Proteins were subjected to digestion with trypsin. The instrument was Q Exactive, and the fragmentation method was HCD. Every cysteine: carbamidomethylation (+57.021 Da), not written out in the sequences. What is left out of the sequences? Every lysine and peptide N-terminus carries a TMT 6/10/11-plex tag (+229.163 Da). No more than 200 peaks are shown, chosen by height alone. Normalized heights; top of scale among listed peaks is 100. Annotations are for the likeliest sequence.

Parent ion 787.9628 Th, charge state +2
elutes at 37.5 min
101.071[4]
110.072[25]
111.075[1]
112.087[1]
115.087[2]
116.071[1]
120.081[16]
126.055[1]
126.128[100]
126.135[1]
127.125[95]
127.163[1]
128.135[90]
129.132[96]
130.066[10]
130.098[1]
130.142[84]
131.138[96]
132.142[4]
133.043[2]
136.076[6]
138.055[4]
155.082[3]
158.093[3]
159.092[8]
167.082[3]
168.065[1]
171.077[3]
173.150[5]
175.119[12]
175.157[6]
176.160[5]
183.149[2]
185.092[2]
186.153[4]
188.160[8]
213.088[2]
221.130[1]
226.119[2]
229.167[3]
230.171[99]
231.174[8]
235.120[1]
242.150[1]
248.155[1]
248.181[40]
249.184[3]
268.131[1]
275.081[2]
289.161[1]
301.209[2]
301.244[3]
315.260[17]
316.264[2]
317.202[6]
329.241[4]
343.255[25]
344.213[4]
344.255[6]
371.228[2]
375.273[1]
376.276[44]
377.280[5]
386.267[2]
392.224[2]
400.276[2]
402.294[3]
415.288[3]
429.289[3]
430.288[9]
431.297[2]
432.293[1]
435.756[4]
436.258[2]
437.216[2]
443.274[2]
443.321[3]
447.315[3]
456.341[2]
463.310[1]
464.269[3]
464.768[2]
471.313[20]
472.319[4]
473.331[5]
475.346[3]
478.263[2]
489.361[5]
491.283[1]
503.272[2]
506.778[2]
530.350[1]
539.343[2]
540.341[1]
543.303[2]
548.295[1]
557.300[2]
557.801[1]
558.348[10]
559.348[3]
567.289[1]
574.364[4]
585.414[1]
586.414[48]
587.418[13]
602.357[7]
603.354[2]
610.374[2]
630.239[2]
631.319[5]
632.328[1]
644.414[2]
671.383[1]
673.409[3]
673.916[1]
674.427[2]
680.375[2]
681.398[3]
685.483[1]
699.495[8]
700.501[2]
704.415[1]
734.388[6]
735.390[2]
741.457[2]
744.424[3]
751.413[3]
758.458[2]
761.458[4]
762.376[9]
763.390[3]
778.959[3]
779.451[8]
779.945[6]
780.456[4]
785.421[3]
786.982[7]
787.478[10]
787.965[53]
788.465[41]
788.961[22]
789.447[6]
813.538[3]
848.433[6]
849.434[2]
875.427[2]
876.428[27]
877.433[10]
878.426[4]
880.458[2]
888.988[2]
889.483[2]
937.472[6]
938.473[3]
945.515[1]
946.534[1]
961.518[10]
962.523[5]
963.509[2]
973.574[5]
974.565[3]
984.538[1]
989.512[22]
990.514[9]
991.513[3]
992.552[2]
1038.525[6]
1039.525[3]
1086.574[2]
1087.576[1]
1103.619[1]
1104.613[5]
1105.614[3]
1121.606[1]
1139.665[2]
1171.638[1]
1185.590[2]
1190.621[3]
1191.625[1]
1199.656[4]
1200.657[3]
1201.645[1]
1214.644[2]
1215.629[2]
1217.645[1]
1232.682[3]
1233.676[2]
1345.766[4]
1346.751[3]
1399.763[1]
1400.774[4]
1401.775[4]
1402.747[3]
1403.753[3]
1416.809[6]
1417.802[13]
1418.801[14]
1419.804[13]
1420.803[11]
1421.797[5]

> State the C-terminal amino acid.
Lysine [K].

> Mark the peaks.
m/z 126.128: tag reporter
m/z 230.171: cleaved tag
m/z 131.138: tag reporter
m/z 129.132: tag reporter
m/z 127.125: tag reporter
m/z 128.135: tag reporter
m/z 130.142: tag reporter
m/z 787.965: prec++
m/z 586.414: y3+
m/z 376.276: y1+
m/z 788.465: prec++ iso1
m/z 876.428: b5+
m/z 343.255: b1+
m/z 989.512: b6+
m/z 788.961: prec++ iso2
m/z 471.313: b2+
m/z 315.260: a1+
m/z 587.418: y3+ iso1
m/z 877.433: b5+ iso1
m/z 961.518: a6+
m/z 990.514: b6+ iso1
m/z 231.174: cleaved tag iso1
m/z 699.495: y4+
m/z 779.451: prec-NH3++
m/z 602.357: b3+
m/z 848.433: a5+
m/z 344.255: b1+ iso1
m/z 377.280: y1+ iso1
m/z 973.574: y6+
m/z 489.361: y2+
m/z 962.523: a6+ iso1
m/z 1104.613: y7+
m/z 101.071: imm. Q
m/z 132.142: tag reporter iso1
m/z 472.319: b2+ iso1
m/z 1199.656: b8+
m/z 574.364: a3+
m/z 1232.682: y8+
m/z 1105.614: y7+ iso1
m/z 1200.657: b8+ iso1
m/z 778.959: prec-H2O++
m/z 813.538: y5+
m/z 443.321: a2+
m/z 991.513: b6+ iso2
m/z 849.434: a5+ iso1
m/z 133.043: imm. C(cam)
m/z 316.264: a1+ iso1
m/z 700.501: y4+ iso1
m/z 1086.574: b7+
m/z 1233.676: y8+ iso1
m/z 126.135: tag reporter
m/z 1087.576: b7+ iso1

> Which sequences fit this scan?
LQMCNLPIK 99%

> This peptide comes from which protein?
Metaxin-2 (MTX2, O75431), residues 48 to 56.

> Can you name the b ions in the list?
b1, b2, b3, b5, b6, b7 and b8.